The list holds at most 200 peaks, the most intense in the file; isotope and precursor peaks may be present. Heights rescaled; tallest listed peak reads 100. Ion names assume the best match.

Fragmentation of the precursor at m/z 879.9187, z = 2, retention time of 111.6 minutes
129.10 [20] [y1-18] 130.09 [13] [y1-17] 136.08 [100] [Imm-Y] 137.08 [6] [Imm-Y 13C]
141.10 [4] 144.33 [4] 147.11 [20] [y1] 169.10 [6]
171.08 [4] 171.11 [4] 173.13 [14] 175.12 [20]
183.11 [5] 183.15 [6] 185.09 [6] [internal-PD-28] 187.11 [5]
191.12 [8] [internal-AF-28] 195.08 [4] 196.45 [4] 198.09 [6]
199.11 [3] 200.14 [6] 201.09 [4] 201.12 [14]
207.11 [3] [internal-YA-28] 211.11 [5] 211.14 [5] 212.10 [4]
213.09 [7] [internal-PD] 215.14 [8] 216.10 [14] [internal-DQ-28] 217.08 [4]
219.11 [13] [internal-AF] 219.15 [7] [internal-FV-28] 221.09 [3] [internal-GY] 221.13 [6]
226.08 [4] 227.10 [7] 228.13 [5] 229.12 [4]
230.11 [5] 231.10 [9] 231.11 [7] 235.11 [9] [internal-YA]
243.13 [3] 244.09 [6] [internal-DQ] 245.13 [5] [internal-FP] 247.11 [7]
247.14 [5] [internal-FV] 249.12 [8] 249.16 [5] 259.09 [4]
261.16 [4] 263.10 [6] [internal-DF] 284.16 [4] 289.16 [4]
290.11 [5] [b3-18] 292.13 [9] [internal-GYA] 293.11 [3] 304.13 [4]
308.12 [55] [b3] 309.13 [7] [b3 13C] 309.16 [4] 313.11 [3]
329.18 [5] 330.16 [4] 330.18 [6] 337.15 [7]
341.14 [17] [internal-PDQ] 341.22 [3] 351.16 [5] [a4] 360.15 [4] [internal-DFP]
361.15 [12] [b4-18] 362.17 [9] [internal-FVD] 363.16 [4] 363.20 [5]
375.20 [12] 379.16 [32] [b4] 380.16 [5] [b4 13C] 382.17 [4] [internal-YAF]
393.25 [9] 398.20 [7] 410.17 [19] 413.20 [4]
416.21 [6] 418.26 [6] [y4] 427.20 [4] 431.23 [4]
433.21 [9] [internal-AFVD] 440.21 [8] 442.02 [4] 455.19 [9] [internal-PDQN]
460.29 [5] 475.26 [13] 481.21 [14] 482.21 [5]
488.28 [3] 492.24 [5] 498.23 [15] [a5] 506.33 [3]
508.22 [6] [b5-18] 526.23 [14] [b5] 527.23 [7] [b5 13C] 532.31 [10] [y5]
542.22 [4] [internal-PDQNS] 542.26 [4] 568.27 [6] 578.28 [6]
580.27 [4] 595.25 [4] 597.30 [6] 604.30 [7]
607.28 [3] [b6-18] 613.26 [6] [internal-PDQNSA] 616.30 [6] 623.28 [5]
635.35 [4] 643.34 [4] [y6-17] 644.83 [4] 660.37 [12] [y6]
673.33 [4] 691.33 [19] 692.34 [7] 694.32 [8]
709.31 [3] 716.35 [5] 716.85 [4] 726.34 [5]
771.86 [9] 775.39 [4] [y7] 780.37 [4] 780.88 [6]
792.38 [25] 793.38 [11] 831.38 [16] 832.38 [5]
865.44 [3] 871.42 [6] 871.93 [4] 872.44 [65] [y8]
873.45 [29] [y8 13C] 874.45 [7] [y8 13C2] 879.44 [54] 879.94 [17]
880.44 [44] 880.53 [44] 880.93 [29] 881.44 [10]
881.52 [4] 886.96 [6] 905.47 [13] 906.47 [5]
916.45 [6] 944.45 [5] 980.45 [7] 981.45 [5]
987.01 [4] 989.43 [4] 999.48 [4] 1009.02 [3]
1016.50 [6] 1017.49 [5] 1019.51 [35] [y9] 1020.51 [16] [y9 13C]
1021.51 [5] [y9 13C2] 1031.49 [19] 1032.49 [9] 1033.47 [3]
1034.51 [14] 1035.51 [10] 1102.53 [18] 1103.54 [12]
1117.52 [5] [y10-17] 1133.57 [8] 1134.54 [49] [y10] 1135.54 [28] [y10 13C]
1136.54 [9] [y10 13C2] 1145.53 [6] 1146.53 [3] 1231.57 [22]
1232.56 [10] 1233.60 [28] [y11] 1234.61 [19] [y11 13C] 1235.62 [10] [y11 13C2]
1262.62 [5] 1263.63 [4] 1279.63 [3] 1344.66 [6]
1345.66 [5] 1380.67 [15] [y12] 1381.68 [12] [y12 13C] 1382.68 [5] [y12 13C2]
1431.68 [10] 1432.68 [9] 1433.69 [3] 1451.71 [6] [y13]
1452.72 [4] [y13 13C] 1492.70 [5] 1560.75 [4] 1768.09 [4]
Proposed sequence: SGYAFVDFPDQNSAIK, near certain, 99%
Mods: none
Precursor mass error: -1.8 ppm
Intensity explained: 45%
Cleavages seen: 11 of 15
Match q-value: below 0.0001
Protein: Insulin-like growth factor 2 mRNA binding protein 2a (IGF2BP2, A0A671Z1L5)
Protein's organism: Sparus aurata
Order not shown by the fragments: S1-Y3, S13-I15

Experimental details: Sample source (organism): Sparus aurata. Digest: trypsin. Run on Q Exactive.